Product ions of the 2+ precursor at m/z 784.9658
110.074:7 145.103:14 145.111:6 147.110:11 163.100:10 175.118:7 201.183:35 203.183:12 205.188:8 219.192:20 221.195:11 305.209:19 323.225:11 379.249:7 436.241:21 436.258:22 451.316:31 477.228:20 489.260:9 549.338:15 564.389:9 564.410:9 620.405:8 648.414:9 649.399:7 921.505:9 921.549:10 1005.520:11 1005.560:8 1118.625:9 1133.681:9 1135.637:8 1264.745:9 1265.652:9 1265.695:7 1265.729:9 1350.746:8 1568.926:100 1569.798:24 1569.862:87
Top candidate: (+304.21)-MLVGGAGDIK(+304.21)
Reliability: 0.99
Close rivals: none in contention
Molecular formula: C55[13C]14H121N17[15N]2O19S
Precursor mass error: -3.0 ppm
Cleavages seen: 5 of 9
Source protein: T-complex protein 1 subunit zeta (Ahy_A04g017088, A0A445D9Y2)
Position in protein: 45-54
Protein's organism: Arachis hypogaea
Precursor neutral mass: 1567.917 Da
Assigned peaks: 436.258 (b1); 451.316 (y1); 549.338 (b2); 564.410 (y2); 620.405 (a3); 648.414 (b3); 921.549 (y7); 1005.520 (b8); 1118.625 (b9); 1133.681 (y9)

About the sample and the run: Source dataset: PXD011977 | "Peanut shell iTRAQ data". The specimen is from Arachis hypogaea. Recorded for this sample: run type: fraction series; material: shell; extract: high-pH reversed-phase peptide fraction; itraq channels: mixed treatment conditions. Peptides were generated by digestion with trypsin. MS/MS acquired on TripleTOF 5600.